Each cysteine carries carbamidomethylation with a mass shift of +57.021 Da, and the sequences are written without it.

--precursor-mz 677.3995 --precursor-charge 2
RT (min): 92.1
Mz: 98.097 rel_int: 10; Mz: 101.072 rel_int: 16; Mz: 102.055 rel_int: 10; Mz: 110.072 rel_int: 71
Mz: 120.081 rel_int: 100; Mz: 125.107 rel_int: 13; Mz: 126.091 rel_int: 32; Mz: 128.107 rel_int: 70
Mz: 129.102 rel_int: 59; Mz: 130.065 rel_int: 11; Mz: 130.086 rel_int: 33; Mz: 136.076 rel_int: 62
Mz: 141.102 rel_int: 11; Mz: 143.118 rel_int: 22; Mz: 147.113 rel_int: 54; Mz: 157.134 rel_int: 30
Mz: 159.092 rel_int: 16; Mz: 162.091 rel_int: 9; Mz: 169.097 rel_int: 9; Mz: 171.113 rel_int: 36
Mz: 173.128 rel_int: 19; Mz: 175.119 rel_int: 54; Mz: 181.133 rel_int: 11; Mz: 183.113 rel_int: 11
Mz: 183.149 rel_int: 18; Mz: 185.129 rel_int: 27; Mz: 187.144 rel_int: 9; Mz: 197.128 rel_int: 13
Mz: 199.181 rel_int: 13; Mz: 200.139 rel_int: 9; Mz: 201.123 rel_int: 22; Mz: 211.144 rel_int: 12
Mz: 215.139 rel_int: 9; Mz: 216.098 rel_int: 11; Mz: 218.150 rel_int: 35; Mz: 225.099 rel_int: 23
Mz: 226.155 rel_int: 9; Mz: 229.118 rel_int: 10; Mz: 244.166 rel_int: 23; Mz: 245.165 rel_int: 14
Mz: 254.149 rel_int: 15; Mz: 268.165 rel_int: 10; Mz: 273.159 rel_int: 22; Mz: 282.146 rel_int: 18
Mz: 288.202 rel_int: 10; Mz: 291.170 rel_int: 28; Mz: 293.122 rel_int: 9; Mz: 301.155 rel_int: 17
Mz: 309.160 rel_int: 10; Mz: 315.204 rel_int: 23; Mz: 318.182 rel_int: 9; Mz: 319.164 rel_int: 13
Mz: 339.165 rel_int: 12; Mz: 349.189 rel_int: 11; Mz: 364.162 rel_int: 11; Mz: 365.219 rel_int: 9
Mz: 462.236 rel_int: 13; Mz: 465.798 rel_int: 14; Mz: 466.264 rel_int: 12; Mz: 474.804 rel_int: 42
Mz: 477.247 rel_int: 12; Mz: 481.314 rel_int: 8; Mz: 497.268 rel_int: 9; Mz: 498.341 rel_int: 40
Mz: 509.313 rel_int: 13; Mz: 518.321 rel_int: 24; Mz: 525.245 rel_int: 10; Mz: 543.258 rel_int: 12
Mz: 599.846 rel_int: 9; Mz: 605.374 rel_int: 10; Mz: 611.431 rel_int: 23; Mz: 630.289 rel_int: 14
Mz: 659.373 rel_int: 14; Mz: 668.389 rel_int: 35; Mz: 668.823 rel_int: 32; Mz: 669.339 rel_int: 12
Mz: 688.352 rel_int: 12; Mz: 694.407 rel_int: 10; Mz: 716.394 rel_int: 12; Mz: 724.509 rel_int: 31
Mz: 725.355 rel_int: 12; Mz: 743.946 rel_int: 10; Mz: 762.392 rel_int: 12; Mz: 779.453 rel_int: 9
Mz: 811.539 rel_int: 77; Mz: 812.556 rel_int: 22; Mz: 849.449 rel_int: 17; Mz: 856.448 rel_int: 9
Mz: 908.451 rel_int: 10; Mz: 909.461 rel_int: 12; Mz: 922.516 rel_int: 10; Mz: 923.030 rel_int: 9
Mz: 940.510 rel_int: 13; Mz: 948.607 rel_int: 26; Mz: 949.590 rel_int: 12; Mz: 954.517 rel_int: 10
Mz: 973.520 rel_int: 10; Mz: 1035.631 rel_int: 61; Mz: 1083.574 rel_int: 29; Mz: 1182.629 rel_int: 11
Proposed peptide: [Acetyl]-IYSHSLLPIIR [85%]
Modified residues: acetylation on the N-terminus
Chemical formula: C64H104N16O16
Theoretical neutral mass: 1352.7816 Da
Error: +2.1 ppm
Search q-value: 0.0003
Fragment ions: 110.072 -> H immonium | 128.107 -> a1+ | 136.076 -> Y immonium | 175.119 -> y1+ | 288.202 -> y2+ | 291.170 -> a2+ | 301.155 -> b2-H2O+ | 319.164 -> b2+ | 465.798 -> y8-H2O++ | 474.804 -> y8++ | 481.314 -> y4-NH3+ | 498.341 -> y4+ | 509.313 -> y9-H2O++ | 518.321 -> y9++ | 525.245 -> b4-H2O+ | 543.258 -> b4+ | 599.846 -> y10++ | 611.431 -> y5+ | 630.289 -> b5+ | 668.389 -> precursor-H2O++ | 724.509 -> y6+ | 725.355 -> b6-H2O+ | 811.539 -> y7+ | 856.448 -> b7+ | 948.607 -> y8+ | 1035.631 -> y9+

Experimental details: The sample was obtained from Mus musculus. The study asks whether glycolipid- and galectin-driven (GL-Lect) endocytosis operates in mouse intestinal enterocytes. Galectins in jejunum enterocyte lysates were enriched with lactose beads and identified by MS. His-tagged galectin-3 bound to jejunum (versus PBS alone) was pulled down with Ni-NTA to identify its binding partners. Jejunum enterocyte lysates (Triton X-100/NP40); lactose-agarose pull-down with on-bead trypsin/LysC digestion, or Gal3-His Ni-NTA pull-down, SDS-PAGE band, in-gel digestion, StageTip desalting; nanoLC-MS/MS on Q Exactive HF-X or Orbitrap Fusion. Sample details: strain: C57BL/6; material: jejunum enterocytes. The peptides come from proteins digested with trypsin. Fragmented by HCD.